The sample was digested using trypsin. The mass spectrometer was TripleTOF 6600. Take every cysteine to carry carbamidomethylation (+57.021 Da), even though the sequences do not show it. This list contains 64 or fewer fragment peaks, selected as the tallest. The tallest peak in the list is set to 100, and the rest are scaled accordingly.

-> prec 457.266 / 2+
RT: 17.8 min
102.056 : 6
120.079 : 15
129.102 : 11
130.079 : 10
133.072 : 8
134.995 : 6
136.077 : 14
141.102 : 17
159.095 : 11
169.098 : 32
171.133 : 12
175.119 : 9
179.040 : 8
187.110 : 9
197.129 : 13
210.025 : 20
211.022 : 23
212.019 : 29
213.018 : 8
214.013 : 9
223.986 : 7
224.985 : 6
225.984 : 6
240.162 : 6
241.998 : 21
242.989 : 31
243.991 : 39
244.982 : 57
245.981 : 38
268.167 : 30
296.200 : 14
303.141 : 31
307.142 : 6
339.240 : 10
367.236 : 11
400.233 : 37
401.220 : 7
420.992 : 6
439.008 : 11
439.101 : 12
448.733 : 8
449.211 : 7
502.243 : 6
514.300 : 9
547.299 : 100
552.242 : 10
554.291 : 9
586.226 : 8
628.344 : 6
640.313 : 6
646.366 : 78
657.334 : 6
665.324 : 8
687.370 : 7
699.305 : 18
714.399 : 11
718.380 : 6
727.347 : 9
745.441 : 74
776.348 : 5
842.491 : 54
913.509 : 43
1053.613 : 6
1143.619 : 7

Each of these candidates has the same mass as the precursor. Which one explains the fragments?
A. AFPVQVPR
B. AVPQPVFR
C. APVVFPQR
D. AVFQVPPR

C, sequence APVVFPQR. b and y ions with a match: 2 for A, 4 for B, 10 for C and 2 for D.

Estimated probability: 99%
Peaks accounted for:
175.119,y1
400.233,y3
547.299,y4
646.366,y5
745.441,y6
842.491,y7
169.098,b2
268.167,b3
367.236,b4
514.300,b5
141.102,a2
339.240,a4
197.129,int. PV
296.200,int. PVV
120.079,imm. F